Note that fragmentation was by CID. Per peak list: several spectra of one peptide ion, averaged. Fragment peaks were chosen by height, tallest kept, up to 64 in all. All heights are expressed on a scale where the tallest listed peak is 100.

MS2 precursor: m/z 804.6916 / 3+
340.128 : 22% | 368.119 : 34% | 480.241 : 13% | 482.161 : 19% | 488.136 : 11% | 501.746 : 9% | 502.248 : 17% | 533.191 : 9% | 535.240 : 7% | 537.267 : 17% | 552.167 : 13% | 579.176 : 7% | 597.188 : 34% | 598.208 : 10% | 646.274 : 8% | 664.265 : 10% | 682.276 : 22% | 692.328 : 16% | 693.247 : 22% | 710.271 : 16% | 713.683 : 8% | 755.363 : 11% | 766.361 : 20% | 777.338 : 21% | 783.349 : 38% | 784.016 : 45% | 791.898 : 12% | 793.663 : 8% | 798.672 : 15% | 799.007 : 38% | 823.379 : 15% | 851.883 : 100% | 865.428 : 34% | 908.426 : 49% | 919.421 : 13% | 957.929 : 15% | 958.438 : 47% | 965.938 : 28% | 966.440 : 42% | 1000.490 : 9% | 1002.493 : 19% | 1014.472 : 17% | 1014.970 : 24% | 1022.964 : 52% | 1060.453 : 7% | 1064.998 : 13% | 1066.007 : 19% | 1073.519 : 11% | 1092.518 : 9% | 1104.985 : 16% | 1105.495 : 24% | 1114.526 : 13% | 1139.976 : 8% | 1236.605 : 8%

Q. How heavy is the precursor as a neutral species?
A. Neutral mass: 2411.053 Da; formula: (m/z − 1.00728) × 3.

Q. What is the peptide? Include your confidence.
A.
  M(ox)GYNDIGDFFYAHGQLSDAFK, 99%

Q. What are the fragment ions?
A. a3 = 340.128, b3 = 368.119, y4 = 480.241, b4 = 482.161, y9++ = 501.746, b5-CH4SO = 533.191, y10++ = 537.267, b5-H2O = 579.176, b5 = 597.188, b6-CH4SO = 646.274, a6 = 682.276, y12++ = 692.328, b6-NH3 = 693.247, b6 = 710.271, precursor-CH4SO+++ = 783.349, precursor-H2O+++ = 798.672, precursor-NH3+++ = 799.007, y14++ = 823.379, y15++ = 851.883, y8 = 865.428, y16++ = 908.426, y17++ = 965.938, y17++ 13C = 966.440, y9 = 1002.493, y18++ = 1022.964, y10 = 1073.519